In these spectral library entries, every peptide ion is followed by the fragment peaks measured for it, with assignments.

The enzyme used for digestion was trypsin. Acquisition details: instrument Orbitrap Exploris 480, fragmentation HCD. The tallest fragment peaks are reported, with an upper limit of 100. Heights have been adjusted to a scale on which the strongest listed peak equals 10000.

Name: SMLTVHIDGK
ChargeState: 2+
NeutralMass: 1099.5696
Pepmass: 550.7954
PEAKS
- (104.054 330) = immonium M
- (110.072 852) = immonium H
- (120.081 226)
- (129.103 1299) = y1-H2O
- (130.087 305) = y1-NH3
- (143.082 7803)
- (147.113 693) = y1
- (159.808 125)
- (165.238 131)
- (171.077 285)
- (173.131 340) = internal TV-CO
- (186.126 417) = y2-H2O
- (187.110 251) = y2-NH3
- (187.145 363) = internal LT-CO
- (191.086 10000) = a2
- (197.130 136) = internal LT-H2O
- (201.124 135) = internal TV
- (204.135 4092) = y2
- (215.140 780) = internal LT
- (217.138 514) = internal ML-CO
- (219.054 255)
- (219.081 7905) = b2
- (223.157 419) = internal HI-CO
- (237.136 501) = internal VH
- (245.134 294) = internal ML
- (251.152 652) = internal HI
- (265.130 135)
- (285.158 259) = y5++
- (287.145 179)
- (296.199 239)
- (314.157 162) = b3-H2O
- (319.162 1740) = y3
- (332.166 1068) = b3
- (334.691 271) = y6++
- (338.184 1357) = internal TVH
- (346.184 183) = internal MLT
- (348.169 207)
- (350.221 394) = internal VHI
- (366.179 1440) = internal HID
- (376.214 141) = y7-H2O++
- (385.215 865) = y7++
- (386.211 114)
- (390.213 142)
- (414.239 225) = y4-H2O
- (415.201 1246) = b4-H2O
- (418.869 125)
- (423.208 135)
- (423.276 391)
- (432.247 1830) = y4
- (432.755 643) = y8-H2O++
- (433.214 451) = b4
- (433.267 214)
- (441.211 281)
- (441.758 3101) = y8++
- (443.777 273)
- (451.268 2065) = internal LTVH
- (465.249 445) = internal VHID
- (493.316 113)
- (496.249 144)
- (498.277 140) = y9-H2O++
- (507.281 967) = y9++
- (514.272 520) = b5-H2O
- (532.281 143) = b5
- (533.290 260)
- (536.359 399)
- (540.281 148)
- (541.790 356) = p-H2O++
- (546.338 205)
- (564.353 1251)
- (566.297 1099)
- (569.191 185)
- (569.308 5806) = y5
- (569.424 134)
- (577.821 156)
- (623.323 272)
- (641.340 499)
- (650.367 211) = y6-H2O
- (651.334 210) = b6-H2O
- (665.336 252)
- (668.376 3940) = y6
- (669.363 1434)
- (670.349 206)
- (679.384 1490)
- (736.406 416)
- (751.419 854) = y7-H2O
- (754.417 367)
- (758.445 179)
- (766.381 151)
- (769.424 9556) = y7
- (779.414 244)
- (782.424 376) = b7
- (847.490 133)
- (864.497 1295) = y8-H2O
- (882.342 158)
- (882.509 8369) = y8
- (897.455 1377) = b8
- (1013.555 218) = y9
Probability correct: 99%

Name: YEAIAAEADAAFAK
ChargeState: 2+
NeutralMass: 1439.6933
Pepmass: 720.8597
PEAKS
- (101.282 359)
- (101.393 104)
- (104.054 168)
- (113.847 125)
- (136.076 429) = immonium Y
- (157.098 170)
- (157.135 504)
- (175.121 395)
- (185.130 854)
- (205.101 349)
- (215.086 175)
- (217.138 368)
- (233.097 864)
- (242.153 147)
- (245.133 206)
- (265.119 543) = a2
- (268.167 1016)
- (286.123 327)
- (286.178 2339)
- (286.216 144)
- (293.115 1051) = b2
- (303.179 433)
- (304.134 257)
- (323.210 417)
- (341.221 480)
- (346.182 255)
- (364.152 1196) = b3
- (365.219 179) = y3
- (371.213 330)
- (372.202 116)
- (373.190 116)
- (389.224 471)
- (399.208 1017)
- (416.263 442)
- (417.220 798)
- (449.245 159)
- (454.306 114)
- (456.243 102)
- (484.302 134)
- (485.288 145)
- (502.308 318)
- (507.293 191) = y5
- (512.292 304)
- (512.802 223)
- (529.234 128)
- (530.303 139)
- (619.842 119)
- (622.323 121) = y6
- (626.403 1415)
- (655.359 112)
- (693.361 184) = y7
- (694.354 100)
- (711.893 115)
- (712.406 107)
- (740.445 339)
- (747.338 146)
- (797.467 698)
- (822.402 389) = y8
- (854.490 1733)
- (893.447 780) = y9
- (894.468 490)
- (911.512 10000)
- (964.480 1340) = y10
- (1024.321 133)
- (1024.598 3269)
- (1077.556 349) = y11
- (1078.573 199)
- (1148.596 374) = y12
- (1155.640 751)
- (1256.696 468)
Probability correct: 99%

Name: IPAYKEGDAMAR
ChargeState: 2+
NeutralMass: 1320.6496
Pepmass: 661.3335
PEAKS
- (129.103 1359)
- (136.077 349) = immonium Y
- (141.103 578) = internal PA-CO
- (169.098 1667) = internal PA
- (175.120 564) = y1
- (183.150 949) = a2
- (207.116 147)
- (211.145 1335) = b2
- (229.132 105) = y2-NH3
- (240.136 102)
- (246.158 111) = y2
- (264.172 480) = b3-H2O
- (282.183 1019) = b3
- (292.167 674) = internal YK
- (304.169 110)
- (332.162 1240) = internal PAY
- (377.202 114) = y3
- (417.251 750) = a4
- (439.217 577) = y8++
- (445.248 486) = b4
- (448.237 1724) = y4
- (460.258 483) = internal PAYK
- (520.748 1225) = y9++
- (556.266 713) = y10++
- (561.263 108)
- (563.264 212) = y5
- (571.292 186)
- (573.345 371) = b5
- (574.341 103)
- (589.305 343) = internal PAYKE
- (595.787 231) = y11-H2O++
- (596.287 364)
- (604.793 10000) = y11++
- (620.286 2162) = y6
- (622.283 127)
- (644.331 100)
- (652.330 675) = p-H2O++
- (652.831 704) = p-H2O++ isotope
- (684.372 129) = b6-H2O
- (702.383 210) = b6
- (731.314 165) = y7-H2O
- (749.328 3955) = y7
- (761.350 304)
- (874.438 301) = b8
- (877.426 3052) = y8
- (877.650 104)
- (1040.490 2343) = y9
- (1111.222 105)
- (1111.527 2356) = y10
- (1200.525 121)
- (1201.511 172)
- (1208.578 798) = y11
Probability correct: 99%